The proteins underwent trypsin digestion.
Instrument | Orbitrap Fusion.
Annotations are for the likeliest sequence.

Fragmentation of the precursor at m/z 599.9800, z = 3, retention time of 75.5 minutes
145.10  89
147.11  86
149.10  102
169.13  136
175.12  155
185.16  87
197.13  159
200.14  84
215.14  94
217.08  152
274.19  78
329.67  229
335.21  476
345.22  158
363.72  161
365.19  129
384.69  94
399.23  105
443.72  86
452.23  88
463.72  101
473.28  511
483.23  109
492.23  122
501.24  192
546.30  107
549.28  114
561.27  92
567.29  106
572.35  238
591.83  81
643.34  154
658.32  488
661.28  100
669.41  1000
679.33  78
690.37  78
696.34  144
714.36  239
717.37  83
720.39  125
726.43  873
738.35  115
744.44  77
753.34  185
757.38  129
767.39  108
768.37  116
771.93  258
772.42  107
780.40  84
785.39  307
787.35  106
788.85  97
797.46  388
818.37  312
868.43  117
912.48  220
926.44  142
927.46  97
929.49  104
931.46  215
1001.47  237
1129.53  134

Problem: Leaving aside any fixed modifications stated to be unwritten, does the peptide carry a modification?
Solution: No, none to report.

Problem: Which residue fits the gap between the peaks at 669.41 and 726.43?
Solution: Here the gap is 57.02, a match for glycine (G) with its residue mass of 57.02.

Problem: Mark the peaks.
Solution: 169.13 = int PV-CO, 175.12 = y1, 197.13 = int PV, 200.14 = a2, 217.08 = int TD, 274.19 = y2, 335.21 = y6^2+, 345.22 = y3, 363.72 = y7^2+, 365.19 = b3, 384.69 = b7-NH3^2+, 399.23 = y8^2+, 443.72 = b8^2+, 473.28 = y4, 492.23 = b9-H2O^2+, 501.24 = b9^2+, 549.28 = b5-H2O, 567.29 = b5, 572.35 = y5, 669.41 = y6, 696.34 = b6-H2O, 714.36 = b6, 717.37 = y14^2+, 726.43 = y7, 767.39 = b7-H2O, 768.37 = b7-NH3, 785.39 = b7, 797.46 = y8, 868.43 = b8-H2O, 912.48 = y9, 1001.47 = b9, 1129.53 = b11

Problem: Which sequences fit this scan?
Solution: NLHTTFATDAGPVQAVR - 99%